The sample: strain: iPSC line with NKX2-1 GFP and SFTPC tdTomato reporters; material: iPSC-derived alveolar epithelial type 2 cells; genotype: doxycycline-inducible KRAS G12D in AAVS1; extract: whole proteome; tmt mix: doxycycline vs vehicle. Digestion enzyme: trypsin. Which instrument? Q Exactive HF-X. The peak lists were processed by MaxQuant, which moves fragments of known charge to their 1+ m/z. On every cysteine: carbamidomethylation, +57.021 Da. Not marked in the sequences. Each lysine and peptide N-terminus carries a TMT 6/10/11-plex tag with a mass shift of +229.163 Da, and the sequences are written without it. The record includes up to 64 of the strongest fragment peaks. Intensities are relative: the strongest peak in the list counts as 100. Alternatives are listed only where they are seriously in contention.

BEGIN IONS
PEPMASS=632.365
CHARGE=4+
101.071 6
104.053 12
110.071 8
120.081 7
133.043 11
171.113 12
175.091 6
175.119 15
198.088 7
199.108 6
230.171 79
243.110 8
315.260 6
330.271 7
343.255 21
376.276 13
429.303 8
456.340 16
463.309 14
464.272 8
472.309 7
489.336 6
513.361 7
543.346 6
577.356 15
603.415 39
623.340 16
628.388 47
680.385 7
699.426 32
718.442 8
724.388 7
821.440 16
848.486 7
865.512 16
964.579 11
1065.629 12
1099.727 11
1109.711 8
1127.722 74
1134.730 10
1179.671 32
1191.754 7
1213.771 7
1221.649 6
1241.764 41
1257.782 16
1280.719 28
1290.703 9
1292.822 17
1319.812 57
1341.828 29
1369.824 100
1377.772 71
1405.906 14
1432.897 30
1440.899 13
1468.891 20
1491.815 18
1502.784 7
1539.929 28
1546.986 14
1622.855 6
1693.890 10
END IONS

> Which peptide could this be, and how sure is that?
AYIVTKGQLLCPTCSK
Conf.: confident

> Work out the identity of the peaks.
101.071 = immonium Q, 133.043 = immonium C(cam), 230.171 = cleaved tag, 376.276 = y1, 463.309 = y2, 464.272 = b2, 577.356 = b3, 623.340 = y3, 724.388 = y4, 821.440 = y5, 1134.730 = b6, 1191.754 = b7, 1319.812 = b8, 1432.897 = b9

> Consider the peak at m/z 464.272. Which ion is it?
m/z 464.272 represents b2, namely the first 2 residues (AY), charge 1+.

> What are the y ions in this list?
y1, y2, y3, y4 and y5.

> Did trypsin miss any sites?
Cleavage was missed after K6, for a total of 1.